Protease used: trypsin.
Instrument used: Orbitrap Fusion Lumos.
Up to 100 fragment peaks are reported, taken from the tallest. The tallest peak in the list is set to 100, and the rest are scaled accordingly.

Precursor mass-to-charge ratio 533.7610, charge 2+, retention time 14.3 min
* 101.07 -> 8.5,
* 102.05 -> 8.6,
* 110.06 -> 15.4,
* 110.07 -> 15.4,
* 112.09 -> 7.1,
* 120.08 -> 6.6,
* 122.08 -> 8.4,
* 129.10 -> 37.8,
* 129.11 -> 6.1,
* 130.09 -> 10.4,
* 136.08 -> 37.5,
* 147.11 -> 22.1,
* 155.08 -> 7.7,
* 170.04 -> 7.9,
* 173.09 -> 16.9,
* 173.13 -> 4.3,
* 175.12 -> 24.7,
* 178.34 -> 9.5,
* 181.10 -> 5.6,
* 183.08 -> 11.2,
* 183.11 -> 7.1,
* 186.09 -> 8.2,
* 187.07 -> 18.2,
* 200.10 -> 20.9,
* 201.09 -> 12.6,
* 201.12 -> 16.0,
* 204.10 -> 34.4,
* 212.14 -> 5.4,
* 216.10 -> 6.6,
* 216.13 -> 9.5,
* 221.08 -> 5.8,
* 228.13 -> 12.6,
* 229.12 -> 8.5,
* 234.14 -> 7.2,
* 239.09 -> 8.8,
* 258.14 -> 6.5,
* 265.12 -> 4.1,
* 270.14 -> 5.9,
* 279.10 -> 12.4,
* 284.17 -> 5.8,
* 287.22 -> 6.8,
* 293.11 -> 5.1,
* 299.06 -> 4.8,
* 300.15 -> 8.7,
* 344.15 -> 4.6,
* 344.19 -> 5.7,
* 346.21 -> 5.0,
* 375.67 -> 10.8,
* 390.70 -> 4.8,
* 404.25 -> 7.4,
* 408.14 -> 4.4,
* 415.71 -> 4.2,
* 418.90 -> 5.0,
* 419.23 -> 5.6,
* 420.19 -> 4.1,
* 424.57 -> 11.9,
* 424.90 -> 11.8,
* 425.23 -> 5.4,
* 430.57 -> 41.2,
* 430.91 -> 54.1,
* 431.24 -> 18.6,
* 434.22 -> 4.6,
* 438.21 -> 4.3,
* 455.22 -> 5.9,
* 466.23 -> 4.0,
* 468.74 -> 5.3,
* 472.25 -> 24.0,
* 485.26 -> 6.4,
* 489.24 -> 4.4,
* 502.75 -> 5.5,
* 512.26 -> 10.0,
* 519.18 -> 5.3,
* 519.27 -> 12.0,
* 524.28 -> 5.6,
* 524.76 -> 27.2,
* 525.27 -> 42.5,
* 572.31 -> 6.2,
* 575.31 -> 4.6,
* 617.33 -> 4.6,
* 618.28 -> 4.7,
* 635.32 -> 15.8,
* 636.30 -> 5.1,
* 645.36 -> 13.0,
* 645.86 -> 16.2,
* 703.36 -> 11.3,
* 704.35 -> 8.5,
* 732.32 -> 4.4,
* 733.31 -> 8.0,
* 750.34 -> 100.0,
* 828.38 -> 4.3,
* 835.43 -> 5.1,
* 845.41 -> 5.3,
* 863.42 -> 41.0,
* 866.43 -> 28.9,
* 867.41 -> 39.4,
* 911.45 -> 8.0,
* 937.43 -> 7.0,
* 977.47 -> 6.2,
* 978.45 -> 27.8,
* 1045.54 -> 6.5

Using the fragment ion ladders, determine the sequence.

The uncharged mass of the precursor at m/z 533.7610 (2+) is 1065.507 Da.

b series, reading in from the N-terminus, initial value a proton (1.007):
b2 216.13: +215.12 = a gap that may be K + S (this step gives no order)
b3 344.19: +128.06 = Q
b4 472.25: +128.06 = Q
b5 635.32: +163.07 = Y
b6 750.34: +115.02 = D
b7 863.42: +113.08 = L/I
b8 977.47: +114.05 = N
Whole peptide (MH+, less water) minus the last b ion: 71.03 = A

The steps fix {215.12}QQYDLNA, where a mass stands for residues that they leave open. Mass does not tell L from I, so L stands for either.

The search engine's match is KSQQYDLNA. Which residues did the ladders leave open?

KS weighs 215.127, for the gap of 215.12.
Calculated mass 1065.509 Da; observed 1065.507 Da.

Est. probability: 0.99
Peaks accounted for:
204.10 → y(2)
216.13 → b(2)
344.19 → b(3)
472.25 → b(4)
635.32 → b(5)
750.34 → b(6)
375.67 → b(6)++
863.42 → b(7)
977.47 → b(8)
489.24 → b(8)++
186.09 → y(2)-H2O
187.07 → y(2)-NH3
300.15 → y(3)-NH3
455.22 → b(4)-NH3
618.28 → b(5)-NH3
732.32 → b(6)-H2O
733.31 → b(6)-NH3
845.41 → b(7)-H2O
835.43 → a(7)
420.19 → internal-QQY
101.07 → imm(Q)
136.08 → imm(Y)